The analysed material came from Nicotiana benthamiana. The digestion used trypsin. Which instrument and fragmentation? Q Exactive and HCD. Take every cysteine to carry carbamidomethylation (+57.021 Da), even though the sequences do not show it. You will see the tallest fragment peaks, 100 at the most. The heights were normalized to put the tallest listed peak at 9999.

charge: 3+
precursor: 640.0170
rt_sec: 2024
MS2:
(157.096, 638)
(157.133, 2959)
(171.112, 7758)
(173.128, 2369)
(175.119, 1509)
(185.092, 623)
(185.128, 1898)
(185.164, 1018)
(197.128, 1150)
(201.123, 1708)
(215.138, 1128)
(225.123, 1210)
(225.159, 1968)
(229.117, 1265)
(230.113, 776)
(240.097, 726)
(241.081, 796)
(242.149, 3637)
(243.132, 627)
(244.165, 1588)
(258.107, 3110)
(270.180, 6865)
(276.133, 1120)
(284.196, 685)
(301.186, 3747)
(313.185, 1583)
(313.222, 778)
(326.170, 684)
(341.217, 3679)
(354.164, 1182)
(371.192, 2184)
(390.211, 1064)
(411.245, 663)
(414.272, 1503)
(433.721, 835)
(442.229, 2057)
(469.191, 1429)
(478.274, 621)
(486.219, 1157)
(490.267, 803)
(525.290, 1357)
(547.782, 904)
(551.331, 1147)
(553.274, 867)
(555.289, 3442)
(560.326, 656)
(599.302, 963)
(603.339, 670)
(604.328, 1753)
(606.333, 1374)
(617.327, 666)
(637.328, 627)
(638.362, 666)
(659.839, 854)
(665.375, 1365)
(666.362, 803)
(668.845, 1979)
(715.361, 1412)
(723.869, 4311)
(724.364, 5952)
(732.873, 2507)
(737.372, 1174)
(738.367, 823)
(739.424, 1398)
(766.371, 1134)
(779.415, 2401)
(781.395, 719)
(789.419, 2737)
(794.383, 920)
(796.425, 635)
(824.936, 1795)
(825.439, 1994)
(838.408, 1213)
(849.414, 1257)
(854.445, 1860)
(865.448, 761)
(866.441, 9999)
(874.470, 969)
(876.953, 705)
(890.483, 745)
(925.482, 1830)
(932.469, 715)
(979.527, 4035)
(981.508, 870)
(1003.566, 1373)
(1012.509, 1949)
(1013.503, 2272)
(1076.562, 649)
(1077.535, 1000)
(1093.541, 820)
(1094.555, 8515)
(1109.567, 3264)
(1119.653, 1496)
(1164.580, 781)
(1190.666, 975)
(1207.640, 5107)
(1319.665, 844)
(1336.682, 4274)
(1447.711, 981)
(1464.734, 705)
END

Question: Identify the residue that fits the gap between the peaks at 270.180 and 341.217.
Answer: The distance between the peaks is 71.037, which fits the residue mass of alanine (A), 71.037.

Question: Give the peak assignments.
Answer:
  244.17 y2
  301.19 y3
  414.27 y4
  551.33 y5
  665.38 y6
  779.42 y7
  390.21 y7^2+
  866.44 y8
  979.53 y9
  490.27 y9^2+
  1094.56 y10
  547.78 y10^2+
  1207.64 y11
  604.33 y11^2+
  1336.68 y12
  668.85 y12^2+
  1464.73 y13
  732.87 y13^2+
  789.42 y14^2+
  824.94 y15^2+
  874.47 y16^2+
  171.11 b2
  270.18 b3
  341.22 b4
  849.41 y8-NH3
  1077.54 y10-NH3
  1319.67 y12-NH3
  659.84 y12-H2O^2+
  1447.71 y13-NH3
  723.87 y13-H2O^2+
  724.36 y13-NH3^2+
  313.22 a4
  157.13 internal-AI-CO
  173.13 internal-LS-CO
  185.13 internal-AI
  201.12 internal-LS
  215.14 internal-EL-CO
  225.12 internal-EL-H2O
  229.12 internal-LD
  230.11 internal-QE-CO
  240.10 internal-QE-H2O
  242.15 internal-IQ
  243.13 internal-EL
  258.11 internal-QE
  284.20 internal-LVA
  313.19 internal-AIQ
  371.19 internal-IQE
  442.23 internal-AIQE
  486.22 internal-QELD
  825.44 y15^2+ iso1

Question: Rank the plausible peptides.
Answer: GLVAIQELDLSNNHLGPK, probability 99%